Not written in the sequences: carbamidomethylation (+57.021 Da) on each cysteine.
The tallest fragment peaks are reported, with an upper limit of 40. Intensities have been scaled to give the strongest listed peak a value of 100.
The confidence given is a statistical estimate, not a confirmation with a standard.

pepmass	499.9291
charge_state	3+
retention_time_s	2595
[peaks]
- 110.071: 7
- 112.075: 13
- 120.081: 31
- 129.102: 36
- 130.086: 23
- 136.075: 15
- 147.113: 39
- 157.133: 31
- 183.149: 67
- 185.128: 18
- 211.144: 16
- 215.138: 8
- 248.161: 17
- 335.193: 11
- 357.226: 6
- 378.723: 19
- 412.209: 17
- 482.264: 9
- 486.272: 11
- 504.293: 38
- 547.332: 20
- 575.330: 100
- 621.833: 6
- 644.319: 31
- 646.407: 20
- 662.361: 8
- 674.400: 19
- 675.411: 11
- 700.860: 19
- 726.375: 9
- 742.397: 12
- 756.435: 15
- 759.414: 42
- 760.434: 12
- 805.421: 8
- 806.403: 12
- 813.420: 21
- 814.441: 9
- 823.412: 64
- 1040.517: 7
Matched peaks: 120.081 is immonium F; 129.102 is y1-H2O; 130.086 is y1-NH3; 147.113 is y1; 183.149 is a2; 211.144 is b2; 248.161 is y2; 335.193 is y3; 482.264 is y4; 486.272 is y8²⁺; 644.319 is y11²⁺; 700.860 is y12²⁺
Top hit: PINSDFRSVFSTK [99%]
Mods: none
Elemental formula: C67H104N18O21
Explained intensity: 35%
Taxon: Homo sapiens
Residues the ladder does not order: N3-D5, F6-V9

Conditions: Organism(s): Homo sapiens. The protein sample was treated with trypsin for digestion. Note that fragmentation was by HCD.